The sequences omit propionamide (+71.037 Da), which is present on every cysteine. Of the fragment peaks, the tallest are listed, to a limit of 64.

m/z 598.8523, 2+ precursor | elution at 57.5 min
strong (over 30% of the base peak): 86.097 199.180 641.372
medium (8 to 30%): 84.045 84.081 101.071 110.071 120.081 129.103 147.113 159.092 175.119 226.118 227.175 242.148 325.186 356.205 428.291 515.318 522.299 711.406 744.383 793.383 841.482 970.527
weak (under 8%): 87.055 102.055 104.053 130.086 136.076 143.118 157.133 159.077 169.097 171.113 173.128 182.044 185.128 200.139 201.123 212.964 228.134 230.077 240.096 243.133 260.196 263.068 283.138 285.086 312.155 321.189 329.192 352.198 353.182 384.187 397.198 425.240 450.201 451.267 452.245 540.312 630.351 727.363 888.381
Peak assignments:
- 175.119: y1
- 641.372: y5
- 321.189: y5++
- 841.482: y7
- 970.527: y8
- 227.175: b2
- 425.240: b4-H2O
- 199.180: a2
- 84.045: imm E-H2O
- 86.097: imm L/I
- 101.071: imm Q
- 102.055: imm E
Top hit: IIESLPQIQR [90%]
Error: -2.0 ppm
Explained intensity: 41%
Cleavages seen: 4 of 9
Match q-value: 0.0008
Protein: Nesprin-2 (SYNE2, F1MF78)
Observed mass: 1195.690 Da

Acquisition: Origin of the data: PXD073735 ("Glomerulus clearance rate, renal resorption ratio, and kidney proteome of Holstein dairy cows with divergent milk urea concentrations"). Species sampled: Bos taurus. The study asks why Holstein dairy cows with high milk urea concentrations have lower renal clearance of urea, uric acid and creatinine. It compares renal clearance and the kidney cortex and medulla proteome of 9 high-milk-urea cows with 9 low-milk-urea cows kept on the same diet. The protease used was trypsin. The experiment used Q Exactive HF as its mass spectrometer.